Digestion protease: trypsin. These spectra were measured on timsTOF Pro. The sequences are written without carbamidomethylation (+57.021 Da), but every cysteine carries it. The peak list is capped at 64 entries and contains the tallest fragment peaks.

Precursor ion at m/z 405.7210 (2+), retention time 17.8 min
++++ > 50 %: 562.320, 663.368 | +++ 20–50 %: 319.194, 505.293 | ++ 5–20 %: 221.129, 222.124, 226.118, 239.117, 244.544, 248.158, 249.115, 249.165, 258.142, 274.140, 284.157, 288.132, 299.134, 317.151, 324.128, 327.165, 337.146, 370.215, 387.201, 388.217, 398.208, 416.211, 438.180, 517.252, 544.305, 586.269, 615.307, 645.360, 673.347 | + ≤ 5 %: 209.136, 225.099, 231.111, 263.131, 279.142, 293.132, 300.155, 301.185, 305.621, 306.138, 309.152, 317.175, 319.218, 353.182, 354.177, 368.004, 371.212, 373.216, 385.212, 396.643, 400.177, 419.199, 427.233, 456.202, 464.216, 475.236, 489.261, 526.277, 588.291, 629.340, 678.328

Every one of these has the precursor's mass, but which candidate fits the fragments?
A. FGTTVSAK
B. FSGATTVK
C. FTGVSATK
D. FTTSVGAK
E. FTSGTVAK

FTGVSATK, candidate C.

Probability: 99%
Fragment assignments: 221.129 -> a2, 231.111 -> b2-H2O, 248.158 -> y2, 258.142 -> internal TGV, 288.132 -> b3-H2O, 301.185 -> y3-H2O, 306.138 -> b3, 319.194 -> y3, 387.201 -> b4-H2O, 388.217 -> y4-H2O, 505.293 -> y5, 544.305 -> y6-H2O, 562.320 -> y6, 645.360 -> y7-H2O, 663.368 -> y7